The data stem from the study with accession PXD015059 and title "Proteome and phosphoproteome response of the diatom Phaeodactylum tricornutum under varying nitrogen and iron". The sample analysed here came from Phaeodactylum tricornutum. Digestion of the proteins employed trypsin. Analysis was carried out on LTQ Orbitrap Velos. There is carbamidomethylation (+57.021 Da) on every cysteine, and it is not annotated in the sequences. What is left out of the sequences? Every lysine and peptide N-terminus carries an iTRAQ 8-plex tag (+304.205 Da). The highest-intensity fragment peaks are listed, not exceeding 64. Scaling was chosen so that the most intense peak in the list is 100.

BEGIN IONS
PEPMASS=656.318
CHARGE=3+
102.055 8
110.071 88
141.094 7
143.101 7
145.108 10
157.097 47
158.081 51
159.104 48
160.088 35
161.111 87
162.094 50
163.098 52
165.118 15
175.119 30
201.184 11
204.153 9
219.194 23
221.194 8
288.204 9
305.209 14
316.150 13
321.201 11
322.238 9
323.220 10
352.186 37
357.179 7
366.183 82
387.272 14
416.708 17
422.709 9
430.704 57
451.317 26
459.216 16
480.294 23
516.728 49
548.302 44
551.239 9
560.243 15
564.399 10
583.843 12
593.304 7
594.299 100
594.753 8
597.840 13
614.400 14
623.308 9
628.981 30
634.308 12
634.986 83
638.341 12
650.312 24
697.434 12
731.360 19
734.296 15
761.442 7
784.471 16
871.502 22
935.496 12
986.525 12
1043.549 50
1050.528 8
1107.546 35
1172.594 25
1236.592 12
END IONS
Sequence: SSDHEGDSSM(+15.99)NIVLR, probability 99%
Calculated mass: 1965.9369 Da; Share of listed intensity explained: 52%; Backbone bonds with an ion: 12 of 14; Measured neutral mass: 1965.932 Da
Interpreted peaks: 102.055 imm(E), 110.071 imm(H), 175.119 y1, 288.204 y2, 357.179 b4-H2O^2, 366.183 b4^2, 387.272 y3, 430.704 b5^2, 459.216 b6^2, 516.728 b7^2, 551.239 b8-H2O^2, 560.243 b8^2, 594.299 b3, 594.753 b9-H2O^2, 614.400 y5, 634.986 parent-CH4SO^3, 650.312 parent-H2O^3, 697.434 y6-CH4SO, 731.360 b4, 734.296 b11^2, 761.442 y6, 784.471 y7-CH4SO, 871.502 y8-CH4SO, 935.496 y8, 986.525 y9-CH4SO, 1043.549 y10-CH4SO, 1050.528 y9, 1107.546 y10, 1172.594 y11-CH4SO, 1236.592 y11